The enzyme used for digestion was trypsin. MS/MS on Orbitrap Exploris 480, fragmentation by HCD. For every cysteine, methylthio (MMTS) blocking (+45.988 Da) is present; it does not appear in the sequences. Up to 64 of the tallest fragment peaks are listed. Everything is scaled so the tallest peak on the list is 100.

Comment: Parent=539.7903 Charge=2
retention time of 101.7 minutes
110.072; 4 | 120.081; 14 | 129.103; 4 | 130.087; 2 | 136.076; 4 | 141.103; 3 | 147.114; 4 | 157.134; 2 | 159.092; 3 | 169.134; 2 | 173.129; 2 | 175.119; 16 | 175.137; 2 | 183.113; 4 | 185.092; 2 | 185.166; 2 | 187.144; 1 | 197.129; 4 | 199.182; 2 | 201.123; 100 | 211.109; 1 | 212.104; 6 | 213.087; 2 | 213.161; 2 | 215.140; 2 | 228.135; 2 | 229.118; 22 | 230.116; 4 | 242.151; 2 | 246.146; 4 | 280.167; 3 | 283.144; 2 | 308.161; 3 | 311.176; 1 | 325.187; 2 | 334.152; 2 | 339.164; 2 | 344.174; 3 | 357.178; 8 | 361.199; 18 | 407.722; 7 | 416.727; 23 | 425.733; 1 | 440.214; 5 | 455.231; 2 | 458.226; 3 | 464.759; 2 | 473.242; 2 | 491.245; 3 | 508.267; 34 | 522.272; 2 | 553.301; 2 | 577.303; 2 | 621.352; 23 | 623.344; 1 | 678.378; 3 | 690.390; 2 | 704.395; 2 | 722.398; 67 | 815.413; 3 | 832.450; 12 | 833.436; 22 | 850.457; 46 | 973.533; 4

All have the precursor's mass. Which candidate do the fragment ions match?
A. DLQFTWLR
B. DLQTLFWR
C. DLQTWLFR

The answer is B. Matched fragment ions of the b and y series: 6 for A, 11 for B and 9 for C.

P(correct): 99%
Peak identities:
175.119 y1
361.199 y2
508.267 y3
621.352 y4
311.176 y4^2
722.398 y5
850.457 y6
425.733 y6^2
229.118 b2
357.178 b3
458.226 b4
344.174 y2-NH3
491.245 y3-NH3
704.395 y5-H2O
832.450 y6-H2O
833.436 y6-NH3
416.727 y6-H2O^2
211.109 b2-H2O
339.164 b3-H2O
440.214 b4-H2O
553.301 b5-H2O
201.123 a2
187.144 int. TL-CO
197.129 int. TL-H2O
212.104 int. QT-H2O
215.140 int. TL
230.116 int. QT
242.151 int. LQ
120.081 immonium F
159.092 immonium W